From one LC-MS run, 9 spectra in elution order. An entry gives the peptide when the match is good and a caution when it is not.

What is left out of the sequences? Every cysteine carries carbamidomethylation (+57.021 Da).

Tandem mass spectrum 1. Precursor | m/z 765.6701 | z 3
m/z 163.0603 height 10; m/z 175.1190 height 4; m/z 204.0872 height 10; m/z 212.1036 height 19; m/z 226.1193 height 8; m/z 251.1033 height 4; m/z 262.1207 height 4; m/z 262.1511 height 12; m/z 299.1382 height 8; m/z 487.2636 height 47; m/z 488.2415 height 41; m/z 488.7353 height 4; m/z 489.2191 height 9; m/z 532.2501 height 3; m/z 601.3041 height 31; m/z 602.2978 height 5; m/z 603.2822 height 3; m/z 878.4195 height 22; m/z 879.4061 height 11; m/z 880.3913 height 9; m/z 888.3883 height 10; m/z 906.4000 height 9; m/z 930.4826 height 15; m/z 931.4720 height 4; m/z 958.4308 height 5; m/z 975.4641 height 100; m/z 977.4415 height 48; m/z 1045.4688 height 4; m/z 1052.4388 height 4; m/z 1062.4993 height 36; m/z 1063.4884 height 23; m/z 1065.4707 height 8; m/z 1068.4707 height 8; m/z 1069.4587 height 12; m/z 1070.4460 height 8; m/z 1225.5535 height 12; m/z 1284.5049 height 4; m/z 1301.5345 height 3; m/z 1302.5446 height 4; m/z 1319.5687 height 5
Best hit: FNKN(deam)NEGTYYSPNYNPQSR via the M+1 peak [40%]; or FNKNN(deam)EGTYYSPNYNPQSR via the M+1 peak [40%]; or anything else [20%]
Peaks accounted for, taking the likeliest candidate: {"y1": 175.1190, "internal PN": 212.1036, "internal PQ": 226.1193, "internal YS": 251.1033, "b2": 262.1207, "y2": 262.1511, "internal SPN": 299.1382, "y4": 487.2636, "y8(2+)": 488.2415, "y5": 601.3041, "y7": 878.4195, "b8-H2O": 888.3883, "b8": 906.4000, "y8-NH3": 958.4308, "y8": 975.4641, "y9-NH3": 1045.4688, "b9-NH3": 1052.4388, "y9": 1062.4993, "y18-NH3(2+)": 1065.4707, "b9": 1069.4587, "y10": 1225.5535, "b11-H2O": 1301.5345, "b11-NH3": 1302.5446, "b11": 1319.5687}

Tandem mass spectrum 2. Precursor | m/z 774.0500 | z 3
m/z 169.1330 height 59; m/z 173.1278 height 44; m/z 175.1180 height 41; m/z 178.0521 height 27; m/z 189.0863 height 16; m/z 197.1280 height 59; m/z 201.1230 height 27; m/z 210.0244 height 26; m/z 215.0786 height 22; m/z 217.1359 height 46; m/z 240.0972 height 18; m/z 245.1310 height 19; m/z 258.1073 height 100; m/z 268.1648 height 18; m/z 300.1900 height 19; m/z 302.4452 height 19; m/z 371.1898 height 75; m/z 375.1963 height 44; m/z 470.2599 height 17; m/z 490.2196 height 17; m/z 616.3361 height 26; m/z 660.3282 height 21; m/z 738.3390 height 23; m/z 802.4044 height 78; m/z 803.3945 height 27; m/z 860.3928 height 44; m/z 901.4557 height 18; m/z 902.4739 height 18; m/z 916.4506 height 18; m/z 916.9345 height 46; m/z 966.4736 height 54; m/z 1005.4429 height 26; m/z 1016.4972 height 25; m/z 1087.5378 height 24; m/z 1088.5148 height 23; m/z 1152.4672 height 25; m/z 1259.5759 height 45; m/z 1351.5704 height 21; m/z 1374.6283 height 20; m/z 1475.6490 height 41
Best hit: STSIVIMLTDGDAN(deam)VGESRPEK [98%]
Error: +0.8 ppm | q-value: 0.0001 | Order not fixed by the main ion series: S1-T2, S3-I4, M7-L8, G11-D12, N14-V15, G16-E17, S18-K22
Peaks accounted for: {"internal SI-CO": 173.1278, "b2": 189.0863, "internal SI": 201.1230, "internal IM-CO": 217.1359, "internal IM": 245.1310, "b3-H2O": 258.1073, "internal SIV": 300.1900, "b4-H2O": 371.1898, "b5-H2O": 470.2599, "y5": 616.3361, "y14(2+)": 738.3390, "y7": 802.4044, "y16(2+)": 860.3928, "y17(2+)": 916.9345, "y18(2+)": 966.4736, "y9": 1016.4972, "y10": 1087.5378, "y12": 1259.5759, "y13": 1374.6283, "y14": 1475.6490}

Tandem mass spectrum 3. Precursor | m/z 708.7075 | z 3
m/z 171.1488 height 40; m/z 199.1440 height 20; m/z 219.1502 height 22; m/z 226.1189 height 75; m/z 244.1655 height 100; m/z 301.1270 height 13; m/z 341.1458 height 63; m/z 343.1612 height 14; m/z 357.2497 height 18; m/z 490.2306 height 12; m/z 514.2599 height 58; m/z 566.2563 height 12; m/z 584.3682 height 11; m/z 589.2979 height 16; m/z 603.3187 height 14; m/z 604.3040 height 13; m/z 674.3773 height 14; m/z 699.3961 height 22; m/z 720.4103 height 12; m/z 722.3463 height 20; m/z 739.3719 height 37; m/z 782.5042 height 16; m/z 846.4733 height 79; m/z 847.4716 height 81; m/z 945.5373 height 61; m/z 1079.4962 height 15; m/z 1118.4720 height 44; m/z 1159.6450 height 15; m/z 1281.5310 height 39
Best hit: VVNNSPQPQN(deam)VVFDVQIPK via the M+1 peak [85%]; or anything else [15%]
Order not fixed by the main ion series: N3-S5, P6-Q7, P8-Q9, V15-Q16, P18-K19
Peaks accounted for: {"a2": 171.1488, "b2": 199.1440, "internal PQ": 226.1189, "y2": 244.1655, "internal PQN(deam)": 341.1458, "internal QN(deam)V": 343.1612, "y3": 357.2497, "internal FDVQ": 490.2306, "b5": 514.2599, "internal PQPQN(deam)": 566.2563, "y5": 584.3682, "y6": 699.3961, "b7-NH3": 722.3463, "b7": 739.3719, "y7": 846.4733, "y7 iso1": 847.4716, "y8": 945.5373, "b10": 1079.4962, "y10": 1159.6450}

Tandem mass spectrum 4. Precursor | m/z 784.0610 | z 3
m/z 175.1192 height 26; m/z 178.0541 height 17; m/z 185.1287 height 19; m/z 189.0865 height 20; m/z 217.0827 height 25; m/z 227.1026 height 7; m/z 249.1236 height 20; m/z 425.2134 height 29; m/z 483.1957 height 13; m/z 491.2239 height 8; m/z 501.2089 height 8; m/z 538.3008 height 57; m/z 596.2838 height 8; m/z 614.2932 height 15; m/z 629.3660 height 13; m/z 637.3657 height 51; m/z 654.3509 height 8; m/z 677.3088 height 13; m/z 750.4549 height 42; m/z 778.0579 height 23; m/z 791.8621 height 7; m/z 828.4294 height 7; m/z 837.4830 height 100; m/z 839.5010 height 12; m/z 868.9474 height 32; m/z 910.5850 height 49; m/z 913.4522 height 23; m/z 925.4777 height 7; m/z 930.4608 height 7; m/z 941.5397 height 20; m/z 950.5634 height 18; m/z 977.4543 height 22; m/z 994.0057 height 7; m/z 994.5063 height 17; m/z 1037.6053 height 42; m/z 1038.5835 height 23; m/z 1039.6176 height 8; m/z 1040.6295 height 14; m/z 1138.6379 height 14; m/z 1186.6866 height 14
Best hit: EFSHLGKEDFTSLSLVLYSR with a sodium ion in place of a proton (+21.982 Da); the site is not settled [90%]
Peaks accounted for: {"y1": 175.1192, "internal TS": 189.0865, "a2": 249.1236, "y3": 425.2134, "b4-H2O": 483.1957, "b4": 501.2089, "y4": 538.3008, "b5-H2O": 596.2838, "b5": 614.2932, "y5": 637.3657, "y6": 750.4549, "prec-H2O(3+)": 778.0579, "b14-H2O(2+)": 791.8621, "y7": 837.4830, "y15(2+)": 868.9474, "y16(2+)": 925.4777, "y8": 950.5634, "y17(2+)": 994.0057, "y17(2+) iso1": 994.5063, "y9": 1037.6053, "y10": 1138.6379}

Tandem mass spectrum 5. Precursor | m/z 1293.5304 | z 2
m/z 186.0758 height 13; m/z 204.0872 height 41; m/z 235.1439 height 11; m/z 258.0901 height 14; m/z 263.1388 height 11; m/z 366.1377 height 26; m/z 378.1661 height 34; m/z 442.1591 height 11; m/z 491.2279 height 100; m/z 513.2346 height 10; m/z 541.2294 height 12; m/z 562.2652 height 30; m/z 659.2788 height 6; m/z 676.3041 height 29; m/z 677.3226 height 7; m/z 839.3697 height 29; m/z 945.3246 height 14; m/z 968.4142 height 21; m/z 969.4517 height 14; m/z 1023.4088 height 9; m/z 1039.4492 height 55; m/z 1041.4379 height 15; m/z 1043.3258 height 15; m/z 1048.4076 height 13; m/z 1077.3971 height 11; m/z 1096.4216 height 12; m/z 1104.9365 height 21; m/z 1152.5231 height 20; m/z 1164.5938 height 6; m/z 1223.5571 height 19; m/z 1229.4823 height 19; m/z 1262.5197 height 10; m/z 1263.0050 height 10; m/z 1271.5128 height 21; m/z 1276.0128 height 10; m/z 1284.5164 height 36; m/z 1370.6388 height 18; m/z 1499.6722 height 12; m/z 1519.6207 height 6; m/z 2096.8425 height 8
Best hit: VYDYYETDEFAIAEYNAPCSK with a potassium ion in place of a proton (+37.956 Da); the site is not settled [90%]
Peaks accounted for: {"a2": 235.1439, "internal PC": 258.0901, "b2": 263.1388, "b3": 378.1661, "internal YDY": 442.1591, "y4": 491.2279, "a4": 513.2346, "b4": 541.2294, "y5": 562.2652, "y6-NH3": 659.2788, "y6": 676.3041, "y7": 839.3697, "y8": 968.4142, "y17(2+)": 1023.4088, "y9": 1039.4492, "y18-NH3(2+)": 1096.4216, "y18(2+)": 1104.9365, "y10": 1152.5231, "y11": 1223.5571, "prec-H2O(2+)": 1284.5164, "y12": 1370.6388, "y13": 1499.6722}

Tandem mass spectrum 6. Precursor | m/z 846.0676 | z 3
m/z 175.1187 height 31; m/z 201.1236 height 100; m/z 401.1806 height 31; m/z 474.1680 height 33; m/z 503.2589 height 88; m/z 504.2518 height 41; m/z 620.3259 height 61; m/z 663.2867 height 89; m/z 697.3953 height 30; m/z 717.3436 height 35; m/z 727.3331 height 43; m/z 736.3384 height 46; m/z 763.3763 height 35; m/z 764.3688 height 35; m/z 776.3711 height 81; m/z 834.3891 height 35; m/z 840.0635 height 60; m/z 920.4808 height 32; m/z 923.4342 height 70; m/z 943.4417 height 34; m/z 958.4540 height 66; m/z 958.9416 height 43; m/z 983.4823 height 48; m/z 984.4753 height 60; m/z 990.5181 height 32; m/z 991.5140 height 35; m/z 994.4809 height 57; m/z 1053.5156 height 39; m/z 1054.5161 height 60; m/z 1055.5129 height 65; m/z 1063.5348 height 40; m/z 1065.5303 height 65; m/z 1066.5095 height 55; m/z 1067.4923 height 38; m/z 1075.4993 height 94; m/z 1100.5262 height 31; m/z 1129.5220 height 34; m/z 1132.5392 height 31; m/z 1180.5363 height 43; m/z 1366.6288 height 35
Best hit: EVGTPHGIILDSVDAAFICPGSSR + a potassium ion in place of a proton (+37.956 Da) (site open) [40%]; or anything else [60%]
Peaks accounted for: {"y1": 175.1187, "a2": 201.1236, "y5": 503.2589, "y6": 663.2867, "b14-H2O(2+)": 727.3331, "b14(2+)": 736.3384, "y7": 776.3711, "prec-H2O(3+)": 840.0635, "y8": 923.4342, "y18(2+)": 958.4540, "y9": 994.4809, "y10": 1065.5303, "y20-H2O(2+)": 1066.5095, "y20(2+)": 1075.4993, "y11": 1180.5363, "y13": 1366.6288}

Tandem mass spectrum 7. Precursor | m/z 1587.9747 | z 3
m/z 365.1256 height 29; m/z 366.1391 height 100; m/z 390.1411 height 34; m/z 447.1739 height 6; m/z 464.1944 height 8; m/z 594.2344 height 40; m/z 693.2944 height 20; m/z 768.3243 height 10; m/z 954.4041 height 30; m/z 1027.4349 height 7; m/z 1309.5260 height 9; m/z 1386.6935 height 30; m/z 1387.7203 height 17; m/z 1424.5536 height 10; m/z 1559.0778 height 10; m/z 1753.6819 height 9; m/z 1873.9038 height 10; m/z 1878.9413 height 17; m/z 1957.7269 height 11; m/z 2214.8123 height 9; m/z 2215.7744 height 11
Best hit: DTWVEHWPEEDECQDEEN(deam)QKQCQDLGAFTESM(ox)VVFGCPN via the M+1 peak [60%]; or DTWVEHWPEEDECQ(deam)DEENQKQCQDLGAFTESM(ox)VVFGCPN via the M+1 peak [20%]; or anything else [20%]
Peaks accounted for, taking the likeliest candidate: {"internal FGC": 365.1256, "y3": 390.1411, "y4": 447.1739, "internal VFGC": 464.1944, "y5": 594.2344, "y6": 693.2944, "b6": 768.3243, "b7": 954.4041, "b10": 1309.5260, "b11": 1424.5536, "b24(2+)": 1559.0778, "b17": 2214.8123}

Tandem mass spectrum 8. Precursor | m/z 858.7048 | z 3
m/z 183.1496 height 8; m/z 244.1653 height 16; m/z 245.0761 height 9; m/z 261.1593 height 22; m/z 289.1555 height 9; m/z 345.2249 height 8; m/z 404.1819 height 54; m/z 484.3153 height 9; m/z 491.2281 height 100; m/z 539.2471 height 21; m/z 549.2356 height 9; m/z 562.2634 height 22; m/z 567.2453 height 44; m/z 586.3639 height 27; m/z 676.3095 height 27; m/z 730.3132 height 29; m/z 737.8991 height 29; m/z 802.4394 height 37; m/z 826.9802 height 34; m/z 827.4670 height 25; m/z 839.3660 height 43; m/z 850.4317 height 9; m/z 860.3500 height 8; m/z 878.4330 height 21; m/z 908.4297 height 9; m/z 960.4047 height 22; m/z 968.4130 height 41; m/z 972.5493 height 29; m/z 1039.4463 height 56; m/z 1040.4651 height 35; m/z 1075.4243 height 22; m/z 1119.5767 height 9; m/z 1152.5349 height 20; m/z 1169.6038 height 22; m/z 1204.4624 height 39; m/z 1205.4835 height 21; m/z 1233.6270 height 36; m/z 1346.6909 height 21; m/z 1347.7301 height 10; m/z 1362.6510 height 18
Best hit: (+26)-VYDYYETDEFAIAEYNAPCSK [85%]; or anything else [15%]
Error: -0.7 ppm | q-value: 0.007 | Order not fixed by the main ion series: V1-Y2, E6-T7, F10-A11, P18-K21
Peaks accounted for: {"internal DE": 245.0761, "a2": 261.1593, "b2": 289.1555, "b3": 404.1819, "y4": 491.2281, "a4": 539.2471, "b4-H2O": 549.2356, "y5": 562.2634, "b4": 567.2453, "y6": 676.3095, "b5": 730.3132, "y7": 839.3660, "b7": 960.4047, "y8": 968.4130, "y9": 1039.4463, "b8": 1075.4243, "y10": 1152.5349, "b9": 1204.4624}

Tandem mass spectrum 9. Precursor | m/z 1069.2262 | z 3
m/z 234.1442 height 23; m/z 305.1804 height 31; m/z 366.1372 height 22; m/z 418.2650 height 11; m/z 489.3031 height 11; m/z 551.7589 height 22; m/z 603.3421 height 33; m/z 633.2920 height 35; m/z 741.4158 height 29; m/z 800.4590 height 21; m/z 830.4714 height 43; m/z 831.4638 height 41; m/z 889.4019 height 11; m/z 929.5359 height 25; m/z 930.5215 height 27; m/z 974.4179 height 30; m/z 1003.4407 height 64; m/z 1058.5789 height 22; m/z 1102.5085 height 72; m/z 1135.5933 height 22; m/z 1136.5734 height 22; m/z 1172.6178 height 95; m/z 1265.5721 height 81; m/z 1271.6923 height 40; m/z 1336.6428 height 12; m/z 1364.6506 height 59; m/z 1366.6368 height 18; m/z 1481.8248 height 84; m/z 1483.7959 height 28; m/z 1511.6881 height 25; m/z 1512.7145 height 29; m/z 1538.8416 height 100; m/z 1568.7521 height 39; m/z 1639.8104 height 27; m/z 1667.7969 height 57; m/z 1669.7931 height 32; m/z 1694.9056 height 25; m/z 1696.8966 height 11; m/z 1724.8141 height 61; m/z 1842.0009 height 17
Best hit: NPREDYLDVYVFGVGPLVNQ(deam)VNINALASK [75%]; or NPREDYLDVYVFGVGPLVNQVN(deam)INALASK [15%]
Peaks accounted for, taking the likeliest candidate: {"y2": 234.1442, "y3": 305.1804, "y4": 418.2650, "y5": 489.3031, "b9(2+)": 551.7589, "y6": 603.3421, "b10(2+)": 633.2920, "y14(2+)": 741.4158, "y8": 830.4714, "y9": 929.5359, "b8": 1003.4407, "y10": 1058.5789, "b9": 1102.5085, "y11": 1172.6178, "b10": 1265.5721, "y12": 1271.6923, "a11": 1336.6428, "b11": 1364.6506, "y14": 1481.8248, "b12": 1511.6881, "y15": 1538.8416, "b13": 1568.7521, "a14": 1639.8104, "b14": 1667.7969, "b15": 1724.8141, "y18": 1842.0009}

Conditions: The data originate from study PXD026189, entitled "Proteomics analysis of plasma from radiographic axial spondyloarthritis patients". The biological source of the sample is Homo sapiens. Plasma proteomics of biologic-naive axial spondyloarthritis patients before and during treatment with the TNF inhibitor adalimumab, sampled at baseline, day 3-5, week 2 and week 14. Patients were classified as responders or non-responders by ASAS20 at week 14 to find markers of treatment effect and response. Conditions of this sample: material: depleted plasma; treatment: adalimumab; clinical group: axial spondyloarthritis, responder. Digestion enzyme: trypsin. Which instrument? Q Exactive HF.